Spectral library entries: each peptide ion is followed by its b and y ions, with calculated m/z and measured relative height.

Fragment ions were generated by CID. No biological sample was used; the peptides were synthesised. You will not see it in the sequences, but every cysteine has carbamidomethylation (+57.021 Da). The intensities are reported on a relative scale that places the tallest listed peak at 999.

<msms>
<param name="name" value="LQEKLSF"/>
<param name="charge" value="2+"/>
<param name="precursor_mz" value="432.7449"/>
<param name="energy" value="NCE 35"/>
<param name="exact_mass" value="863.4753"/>
<mz_values>166.086 242.150 253.118 350.205 366.202 371.193 376.203 494.297 499.287 612.372 623.340 699.404 751.398</mz_values>
<intensity_values>310 370 110 200 30 60 110 110 30 80 999 260 80</intensity_values>
<ion>"y(1)" "b(2)" "y(2)" "b(6)++" "y(3)" "b(3)" "y(6)++" "y(4)" "b(4)" "b(5)" "y(5)" "b(6)" "y(6)"</ion>
</msms>

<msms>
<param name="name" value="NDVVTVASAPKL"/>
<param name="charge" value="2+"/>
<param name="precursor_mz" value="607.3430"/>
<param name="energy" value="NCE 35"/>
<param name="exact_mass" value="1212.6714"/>
<mz_values>230.077 260.197 293.682 329.146 357.250 428.214 492.808 515.319 529.262 541.796 550.322 586.356 628.330 685.424 699.367 786.399 857.436 885.540 954.489 984.609 1082.584</mz_values>
<intensity_values>110 50 30 599 420 599 20 340 90 30 50 330 100 130 150 999 130 839 20 250 20</intensity_values>
<ion>"b(2)" "y(2)" "y(6)++" "b(3)" "y(3)" "b(4)" "y(10)++" "y(5)" "b(5)" "b(11)++" "y(11)++" "y(6)" "b(6)" "y(7)" "b(7)" "b(8)" "b(9)" "y(9)" "b(10)" "y(10)" "b(11)"</ion>
</msms>

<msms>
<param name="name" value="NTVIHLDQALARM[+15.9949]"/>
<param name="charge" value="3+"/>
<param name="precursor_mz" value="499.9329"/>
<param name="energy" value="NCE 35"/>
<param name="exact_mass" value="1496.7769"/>
<mz_values>166.053 197.099 216.098 253.641 289.160 315.166 322.154 339.700 353.189 393.191 397.214 410.703 428.250 461.243 467.245 506.276 535.774 553.304 565.309 577.313 588.822 592.316 641.850 666.873 678.393 692.374 705.371 793.420 820.398 921.479 992.516</mz_values>
<intensity_values>20 10 100 40 20 60 50 30 80 360 20 60 50 90 100 190 70 270 40 130 60 609 999 110 30 60 60 20 20 10 40</intensity_values>
<ion>"y(1)" "y(3)++" "b(2)" "y(4)++" "y(5)++" "b(3)" "y(2)" "b(6)++" "y(6)++" "y(3)" "b(7)++" "y(7)++" "b(4)" "b(8)++" "y(8)++" "y(4)" "y(9)++" "b(10)++" "b(5)" "y(5)" "b(11)++" "y(10)++" "y(11)++" "b(12)++" "b(6)" "y(12)++" "y(6)" "b(7)" "y(7)" "b(8)" "b(9)"</ion>
</msms>

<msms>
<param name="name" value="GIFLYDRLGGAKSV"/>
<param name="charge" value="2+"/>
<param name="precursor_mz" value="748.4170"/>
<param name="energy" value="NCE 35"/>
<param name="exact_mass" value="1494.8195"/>
<mz_values>316.192 318.181 333.213 394.243 404.250 431.265 433.232 461.272 489.774 518.293 533.288 546.795 582.314 589.830 594.329 631.377 646.362 663.364 689.878 709.356 719.906 787.478 865.457 902.505 978.541 1035.562 1065.569 1092.584 1163.621 1178.653 1291.716 1325.721</mz_values>
<intensity_values>40 220 60 10 60 120 20 60 20 220 40 20 20 130 70 999 80 659 939 270 250 430 150 230 180 170 490 140 609 130 100 60</intensity_values>
<ion>"y(7)++" "b(3)" "y(3)" "y(8)++" "y(4)" "b(4)" "b(7)++" "y(5)" "b(8)++" "y(6)" "y(10)++" "b(10)++" "b(11)++" "y(11)++" "b(5)" "y(7)" "b(12)++" "y(12)++" "b(13)++" "b(6)" "y(13)++" "y(8)" "b(7)" "y(9)" "b(8)" "b(9)" "y(10)" "b(10)" "b(11)" "y(11)" "b(12)" "y(12)"</ion>
</msms>

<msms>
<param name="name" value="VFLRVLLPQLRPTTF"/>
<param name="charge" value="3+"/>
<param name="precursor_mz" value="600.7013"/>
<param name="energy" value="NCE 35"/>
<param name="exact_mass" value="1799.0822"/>
<mz_values>247.144 267.134 364.745 367.713 421.287 465.234 469.813 480.269 516.329 533.842 536.811 590.384 593.353 615.398 621.336 668.435 720.938 728.482 734.420 767.485 777.480 818.009 841.566 851.014 862.478 959.531 1072.615</mz_values>
<intensity_values>22 22 87 109 130 163 33 999 22 109 293 65 43 11 76 532 22 228 109 98 217 630 554 33 33 185 54</intensity_values>
<ion>"b(2)" "y(2)" "b(6)++" "y(6)++" "b(7)++" "y(4)" "b(8)++" "y(8)++" "b(4)" "b(9)++" "y(9)++" "b(10)++" "y(10)++" "b(5)" "y(5)" "b(11)++" "y(12)++" "b(6)" "y(6)" "b(13)++" "y(13)++" "b(14)++" "b(7)" "y(14)++" "y(7)" "y(8)" "y(9)"</ion>
</msms>

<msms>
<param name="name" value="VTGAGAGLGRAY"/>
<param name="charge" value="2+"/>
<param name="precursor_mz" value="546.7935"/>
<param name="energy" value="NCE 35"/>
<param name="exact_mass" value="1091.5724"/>
<mz_values>182.081 201.123 253.118 258.145 329.182 382.706 386.203 409.219 420.738 446.735 456.257 457.241 466.241 497.259 514.262 579.325 627.346 636.346 684.367 707.383 764.405 835.442 840.469 892.464 911.506 993.511</mz_values>
<intensity_values>80 60 50 10 60 20 30 60 90 999 410 130 360 130 30 100 120 400 20 100 290 40 120 440 100 20</intensity_values>
<ion>"y(1)" "b(2)" "y(2)" "b(3)" "b(4)" "y(8)++" "b(5)" "y(3)" "b(10)++" "y(10)++" "b(11)++" "b(6)" "y(4)" "y(11)++" "b(7)" "y(5)" "b(8)" "y(6)" "b(9)" "y(7)" "y(8)" "y(9)" "b(10)" "y(10)" "b(11)" "y(11)"</ion>
</msms>